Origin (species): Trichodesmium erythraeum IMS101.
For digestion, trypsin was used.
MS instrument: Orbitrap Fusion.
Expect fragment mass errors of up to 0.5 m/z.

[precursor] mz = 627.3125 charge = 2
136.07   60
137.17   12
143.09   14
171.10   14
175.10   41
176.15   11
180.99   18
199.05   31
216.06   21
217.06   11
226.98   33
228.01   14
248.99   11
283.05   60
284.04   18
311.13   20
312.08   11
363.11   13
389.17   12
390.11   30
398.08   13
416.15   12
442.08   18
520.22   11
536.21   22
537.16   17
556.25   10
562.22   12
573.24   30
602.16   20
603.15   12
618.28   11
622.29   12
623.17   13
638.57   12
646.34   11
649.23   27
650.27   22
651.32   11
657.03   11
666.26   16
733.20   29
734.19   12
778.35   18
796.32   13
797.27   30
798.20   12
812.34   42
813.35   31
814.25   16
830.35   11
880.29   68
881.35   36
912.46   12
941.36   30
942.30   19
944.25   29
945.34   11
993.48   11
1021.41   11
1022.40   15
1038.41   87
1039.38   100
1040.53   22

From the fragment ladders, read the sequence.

Converting the precursor at m/z 627.3125 (2+) to neutral mass gives 1252.610 Da.

y series from the C-terminal end, starting value H2O + H+ (19.018):
y1 175.10: +156.08 = R
y3 389.17: +214.07 = perhaps D + V, or L/I + T (order unknown)
y4 536.21: +147.04 = F
y5 649.23: +113.02 = L/I
y6 812.34: +163.11 = Y
y7 941.36: +129.02 = E
y8 1038.41: +97.05 = P
MH+ minus the last y ion: 215.21 = perhaps K/Q + S, or N + T (order unknown)

b fragments, read from the N-terminus, starting with one proton (1.007):
b2 216.06: +215.05 = perhaps K/Q + S, or N + T (order unknown)
b4 442.08: +226.02 = perhaps E + P, or L/I + L/I (order unknown)

Combined: [gap 215.05]PEYLF[gap 214.07]R. These steps give only the mass of each gap. I and L are not distinguished.

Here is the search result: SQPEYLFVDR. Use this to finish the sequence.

215.05 = SQ (calculated 215.091)
214.07 = VD (calculated 214.095)
The peptide's calculated mass is 1252.609 Da.

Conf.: 99%
Fragment matches: Imm-Y at 136.07, y1 at 175.10, b2-NH3 at 199.05, b2 at 216.06, y3 at 389.17, b4 at 442.08, y4 at 536.21, p-H2O(2+) at 618.28, y5 at 649.23, y6 at 812.34, y7 at 941.36, y7 iso1 at 942.30, y8-NH3 at 1021.41, y8 at 1038.41